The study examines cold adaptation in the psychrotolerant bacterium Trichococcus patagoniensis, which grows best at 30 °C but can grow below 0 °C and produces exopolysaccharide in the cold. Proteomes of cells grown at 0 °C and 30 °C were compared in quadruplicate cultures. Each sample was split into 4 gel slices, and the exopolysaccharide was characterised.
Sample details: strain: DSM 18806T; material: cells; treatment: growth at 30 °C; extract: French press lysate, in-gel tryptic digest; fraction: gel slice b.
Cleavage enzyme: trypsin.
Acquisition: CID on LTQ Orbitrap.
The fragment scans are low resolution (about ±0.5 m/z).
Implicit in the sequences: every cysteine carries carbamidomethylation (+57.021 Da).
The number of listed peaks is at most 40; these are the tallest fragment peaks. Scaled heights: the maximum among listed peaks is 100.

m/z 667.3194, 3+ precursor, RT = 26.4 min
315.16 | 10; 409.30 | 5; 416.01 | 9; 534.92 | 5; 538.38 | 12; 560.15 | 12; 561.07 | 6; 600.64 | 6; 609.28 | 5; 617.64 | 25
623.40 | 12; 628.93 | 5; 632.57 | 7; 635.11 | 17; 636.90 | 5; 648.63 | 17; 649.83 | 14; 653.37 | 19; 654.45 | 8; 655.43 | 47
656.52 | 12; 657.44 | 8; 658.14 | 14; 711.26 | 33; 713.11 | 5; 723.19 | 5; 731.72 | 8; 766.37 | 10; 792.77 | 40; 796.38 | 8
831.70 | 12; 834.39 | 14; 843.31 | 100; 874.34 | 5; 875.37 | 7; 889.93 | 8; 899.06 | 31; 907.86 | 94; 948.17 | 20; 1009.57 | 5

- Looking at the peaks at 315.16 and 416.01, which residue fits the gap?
  The match is threonine (T): gap 100.85, residue mass 101.05.

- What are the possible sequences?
  NAETYNGKLNELDEAYR 99%

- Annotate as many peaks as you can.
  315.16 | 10 [b3]; 409.30 | 5 [y3]; 416.01 | 9 [b4]; 534.92 | 5 [?]; 538.38 | 12 [y4]; 560.15 | 12 [?]; 561.07 | 6 [?]; 600.64 | 6 [?]; 609.28 | 5 [?]; 617.64 | 25 [b11 2+ or y10-NH3 2+]
623.40 | 12 [?]; 628.93 | 5 [?]; 632.57 | 7 [?]; 635.11 | 17 [?]; 636.90 | 5 [?]; 648.63 | 17 [?]; 649.83 | 14 [?]; 653.37 | 19 [y5]; 654.45 | 8 [?]; 655.43 | 47 [?]
656.52 | 12 [?]; 657.44 | 8 [?]; 658.14 | 14 [?]; 711.26 | 33 [y12 2+]; 713.11 | 5 [?]; 723.19 | 5 [?]; 731.72 | 8 [b13 2+]; 766.37 | 10 [y6]; 792.77 | 40 [y13 2+]; 796.38 | 8 [b14 2+]
831.70 | 12 [?]; 834.39 | 14 [y14-H2O 2+]; 843.31 | 100 [y14 2+]; 874.34 | 5 [?]; 875.37 | 7 [?]; 889.93 | 8 [?]; 899.06 | 31 [y15-H2O 2+]; 907.86 | 94 [y15 2+]; 948.17 | 20 [?]; 1009.57 | 5 [y8]

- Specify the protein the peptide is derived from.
  Zinc transport system substrate-binding protein (C8U37_1051, A0A2T5IMP8), residues 187 to 203.

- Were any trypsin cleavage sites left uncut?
  Count: 1. Location: after K8.

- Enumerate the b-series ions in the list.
  b3, b4, b13 and b14.